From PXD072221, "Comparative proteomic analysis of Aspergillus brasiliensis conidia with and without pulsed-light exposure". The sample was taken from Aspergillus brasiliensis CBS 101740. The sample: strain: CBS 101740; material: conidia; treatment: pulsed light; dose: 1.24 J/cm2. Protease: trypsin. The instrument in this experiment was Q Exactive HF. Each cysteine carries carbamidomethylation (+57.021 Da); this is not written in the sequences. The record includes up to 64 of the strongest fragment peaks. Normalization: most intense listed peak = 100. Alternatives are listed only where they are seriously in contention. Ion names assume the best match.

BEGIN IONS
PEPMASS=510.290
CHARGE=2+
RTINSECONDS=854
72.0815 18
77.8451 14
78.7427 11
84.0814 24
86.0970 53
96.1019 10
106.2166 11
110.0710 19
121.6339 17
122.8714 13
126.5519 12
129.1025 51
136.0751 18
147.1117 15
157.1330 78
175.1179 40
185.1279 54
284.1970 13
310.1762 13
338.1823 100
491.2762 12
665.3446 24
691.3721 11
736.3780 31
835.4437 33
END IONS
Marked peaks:
147.1117 → y1+
491.2762 → y5+
665.3446 → y7+
736.3780 → y8+
835.4437 → y9+
185.1279 → b2+
284.1970 → b3+
129.1025 → y1-H2O+
157.1330 → a2+
72.0815 → immonium V
84.0814 → immonium K-NH3
86.0970 → immonium L/I
Suggested sequence: AIVASSTGSVK
Match confidence: 0.99
Mods: none; Elemental formula: C43H78N12O16; Calculated mass: 1018.5659 Da; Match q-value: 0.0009; Species: Aspergillus brasiliensis; Observed mass: 1018.565 Da; Order taken from the database: A1-I2, T7-V10